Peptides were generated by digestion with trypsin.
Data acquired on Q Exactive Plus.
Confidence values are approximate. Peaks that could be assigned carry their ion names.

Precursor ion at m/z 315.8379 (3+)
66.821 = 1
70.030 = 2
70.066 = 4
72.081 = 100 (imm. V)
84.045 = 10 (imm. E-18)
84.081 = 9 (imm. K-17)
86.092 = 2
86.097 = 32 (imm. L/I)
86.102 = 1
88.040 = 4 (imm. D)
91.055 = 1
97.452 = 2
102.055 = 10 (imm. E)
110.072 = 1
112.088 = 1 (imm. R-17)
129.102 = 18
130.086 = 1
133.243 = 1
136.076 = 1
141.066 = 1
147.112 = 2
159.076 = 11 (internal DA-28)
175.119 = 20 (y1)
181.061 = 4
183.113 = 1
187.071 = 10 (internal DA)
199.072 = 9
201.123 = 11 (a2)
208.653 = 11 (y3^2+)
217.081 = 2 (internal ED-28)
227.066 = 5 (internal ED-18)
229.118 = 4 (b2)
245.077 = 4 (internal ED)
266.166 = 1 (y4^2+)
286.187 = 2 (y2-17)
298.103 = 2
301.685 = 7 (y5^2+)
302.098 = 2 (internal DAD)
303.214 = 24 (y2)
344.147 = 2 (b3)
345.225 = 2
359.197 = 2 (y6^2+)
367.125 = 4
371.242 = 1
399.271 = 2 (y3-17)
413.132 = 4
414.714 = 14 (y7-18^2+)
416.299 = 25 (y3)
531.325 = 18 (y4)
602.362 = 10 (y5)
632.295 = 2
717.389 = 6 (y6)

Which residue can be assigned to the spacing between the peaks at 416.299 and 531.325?
They sit 115.026 apart, and that matches aspartate (D) (residue mass 115.027).

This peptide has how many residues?
A total of 8 residues.

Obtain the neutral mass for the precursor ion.
First m/z − 1.00728, then × 3: 944.492 Da.

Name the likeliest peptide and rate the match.
VEDADLKR (prob. 0.99)

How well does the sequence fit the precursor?
We calculate m/z 315.8382, so the error is -0.9 ppm.

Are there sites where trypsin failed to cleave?
Yes, 1; the enzyme did not cut after K7.

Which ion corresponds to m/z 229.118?
At m/z 229.118 the ion is b2, which denotes the first 2 residues (VE), charge 1+.

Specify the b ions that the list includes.
b2 and b3.